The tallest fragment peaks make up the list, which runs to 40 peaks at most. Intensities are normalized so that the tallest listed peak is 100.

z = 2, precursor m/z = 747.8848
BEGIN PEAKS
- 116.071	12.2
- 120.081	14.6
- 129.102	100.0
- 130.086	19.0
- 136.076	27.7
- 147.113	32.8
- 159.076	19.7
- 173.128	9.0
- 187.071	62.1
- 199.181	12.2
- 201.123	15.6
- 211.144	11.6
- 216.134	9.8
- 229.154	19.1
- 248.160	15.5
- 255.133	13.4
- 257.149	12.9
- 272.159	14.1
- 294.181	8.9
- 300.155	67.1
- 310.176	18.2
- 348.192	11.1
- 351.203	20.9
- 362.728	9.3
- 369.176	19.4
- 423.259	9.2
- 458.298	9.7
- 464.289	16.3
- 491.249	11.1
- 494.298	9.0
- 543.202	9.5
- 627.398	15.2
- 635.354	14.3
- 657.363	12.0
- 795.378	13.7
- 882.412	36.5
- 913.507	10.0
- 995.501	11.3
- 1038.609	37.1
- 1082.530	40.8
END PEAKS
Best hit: DALISLSC(+57.02)GNLGFK [0.99]
Modified residues: carbamidomethylation on C8
Elemental formula: C65H107N17O21S
Theoretical neutral mass: 1493.7548 Da
Precursor mass error: +0.2 ppm
Explained intensity: 62%
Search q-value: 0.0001
From protein: Small ribosomal subunit protein uS11m (mrps18, Q7SGU0)
Position in protein: 277-290
Taxon: Neurospora crassa
Observed mass: 1493.755 Da
Stretches of unproven order: D1-A2, G9-N10
Peak labels: y1 (147.113), y2 (294.181), y3 (351.203), y4 (464.289), y6 (635.354), y7 (795.378), y8 (882.412), y9 (995.501), y10 (1082.530), b2 (187.071), b3 (300.155), y1-H2O (129.102), y1-NH3 (130.086), a2 (159.076), a3 (272.159), IS-CO internal (173.128), IS internal (201.123), imm(F) (120.081)

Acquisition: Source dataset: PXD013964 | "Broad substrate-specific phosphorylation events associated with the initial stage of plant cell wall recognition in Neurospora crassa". Source organism: Neurospora crassa. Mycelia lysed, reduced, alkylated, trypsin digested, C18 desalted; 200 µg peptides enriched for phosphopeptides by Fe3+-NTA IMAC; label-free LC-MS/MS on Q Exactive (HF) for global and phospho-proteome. Recorded for this sample: strain: FGSC 2489; genotype: wild type; medium: Vogel's salts, pre-grown on 2% sucrose; treatment: glucomannodextrins; dose: 2 mM; time: 2 minute. Cleaved with trypsin.